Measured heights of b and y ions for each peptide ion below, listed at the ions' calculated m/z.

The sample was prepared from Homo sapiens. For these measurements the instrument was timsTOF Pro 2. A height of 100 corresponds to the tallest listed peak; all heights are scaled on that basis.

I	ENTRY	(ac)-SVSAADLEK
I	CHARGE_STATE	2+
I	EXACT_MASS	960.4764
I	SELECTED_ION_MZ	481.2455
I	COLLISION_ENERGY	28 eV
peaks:
575.304 | 100 y5
686.336 | 93 b7
832.441 | 85 y8
389.239 | 78 y3
458.225 | 78 b5
646.341 | 75 y6
504.266 | 74 y4
573.251 | 74 b6
316.150 | 62 b3

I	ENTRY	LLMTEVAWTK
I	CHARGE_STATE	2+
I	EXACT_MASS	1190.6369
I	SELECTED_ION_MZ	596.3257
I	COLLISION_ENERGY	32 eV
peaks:
834.436 | 100 y7
227.175 | 70 b2
965.476 | 47 y8
505.277 | 47 y4
588.306 | 29 b5
1078.560 | 28 y9
459.264 | 27 b4
687.375 | 26 b6
604.345 | 22 y5
434.240 | 22 y3
733.388 | 6 y6

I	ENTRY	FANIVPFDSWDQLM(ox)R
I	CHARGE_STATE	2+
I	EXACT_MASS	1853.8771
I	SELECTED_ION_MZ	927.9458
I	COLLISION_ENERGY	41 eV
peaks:
1310.583 | 100 y10
333.156 | 81 b3
545.308 | 58 b5
1420.653 | 56 b12
446.240 | 42 b4
951.435 | 40 y7
1409.652 | 30 y11

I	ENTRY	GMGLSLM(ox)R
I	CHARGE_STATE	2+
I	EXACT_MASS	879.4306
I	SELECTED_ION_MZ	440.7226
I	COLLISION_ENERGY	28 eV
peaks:
692.376 | 100 y6
435.238 | 76 y3
246.091 | 71 b3
635.354 | 69 y5
522.270 | 51 y4

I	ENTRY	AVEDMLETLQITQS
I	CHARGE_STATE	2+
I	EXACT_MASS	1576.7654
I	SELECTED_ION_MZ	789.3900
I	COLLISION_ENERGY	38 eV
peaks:
546.223 | 100 b5
1032.557 | 99 y9
415.182 | 74 b4
790.430 | 73 y7
335.156 | 69 y3
1163.598 | 63 y10
689.383 | 59 y6
576.299 | 58 y5
1130.540 | 58 b10
1278.625 | 57 y11
659.307 | 54 b6
788.349 | 54 b7
919.473 | 48 y8
1243.624 | 37 b11
889.397 | 35 b8
1002.481 | 20 b9
448.240 | 12 y4
234.108 | 7 y2

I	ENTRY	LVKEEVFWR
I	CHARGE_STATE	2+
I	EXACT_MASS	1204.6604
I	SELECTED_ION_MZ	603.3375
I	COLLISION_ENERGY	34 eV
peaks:
993.515 | 100 y7
865.420 | 91 y6
736.378 | 77 y5
508.267 | 68 y3
607.335 | 61 y4
845.477 | 24 b7

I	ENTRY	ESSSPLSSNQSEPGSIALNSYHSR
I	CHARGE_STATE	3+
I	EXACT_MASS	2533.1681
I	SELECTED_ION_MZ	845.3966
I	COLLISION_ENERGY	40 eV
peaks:
1072.522 | 100 y20++
763.348 | 75 y6
876.432 | 66 y7
651.333 | 60 y12++
391.146 | 57 b4
967.454 | 57 y18++
880.422 | 56 y16++
923.938 | 53 y17++
947.469 | 43 y8
1023.996 | 40 y19++
759.371 | 38 y14++
601.283 | 36 b6
399.210 | 34 y3
1060.553 | 29 y9
1301.660 | 25 y12
1147.585 | 24 y10
1104.480 | 23 b11
688.315 | 23 b7
649.305 | 16 y5
1116.038 | 12 y21++
1233.523 | 8 b12

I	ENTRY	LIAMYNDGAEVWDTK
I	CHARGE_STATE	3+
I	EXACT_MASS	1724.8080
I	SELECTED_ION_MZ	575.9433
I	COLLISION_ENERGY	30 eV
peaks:
714.809 | 100 y12++
848.415 | 87 y7
1020.463 | 63 y9
806.869 | 56 y14++
750.327 | 55 y13++
905.436 | 54 y8
878.408 | 41 b8

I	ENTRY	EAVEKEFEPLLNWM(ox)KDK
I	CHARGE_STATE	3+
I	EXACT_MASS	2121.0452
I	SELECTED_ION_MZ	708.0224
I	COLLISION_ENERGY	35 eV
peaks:
997.009 | 100 y16++
847.435 | 90 y13++
580.810 | 67 y9++
783.387 | 62 y12++
837.392 | 61 y6
961.490 | 58 y15++
950.476 | 56 y7
475.742 | 51 y7++
1285.667 | 50 b11
532.284 | 35 y8++
1160.613 | 33 y9
1063.560 | 20 y8
962.447 | 11 b8

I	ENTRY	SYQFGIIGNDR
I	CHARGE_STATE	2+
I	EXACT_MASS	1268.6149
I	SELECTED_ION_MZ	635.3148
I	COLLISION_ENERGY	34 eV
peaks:
461.210 | 100 y4
891.468 | 72 y8
574.294 | 57 y5
866.441 | 47 b8
744.400 | 37 y7
379.161 | 32 b3
251.103 | 30 b2
687.378 | 29 y6
526.230 | 25 b4
583.251 | 22 b5
696.335 | 15 b6
1019.527 | 7 y9

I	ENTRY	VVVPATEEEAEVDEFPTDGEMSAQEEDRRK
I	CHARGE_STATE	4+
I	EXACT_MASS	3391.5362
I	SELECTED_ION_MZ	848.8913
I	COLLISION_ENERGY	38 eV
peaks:
1120.000 | 100 y19++
874.897 | 72 y15++
826.371 | 69 y14++
1012.953 | 57 y17++
718.333 | 57 y12++
298.213 | 55 b3
1184.521 | 54 y20++
1025.515 | 53 b10
696.393 | 52 b7
1070.466 | 50 y18++
459.315 | 48 y3
1497.696 | 48 b14
567.350 | 46 b6
948.431 | 41 y16++
1368.653 | 37 b13
466.302 | 31 b5
825.435 | 31 b8
954.478 | 26 b9
1154.558 | 18 b11
832.427 | 17 y6
1253.626 | 4 b12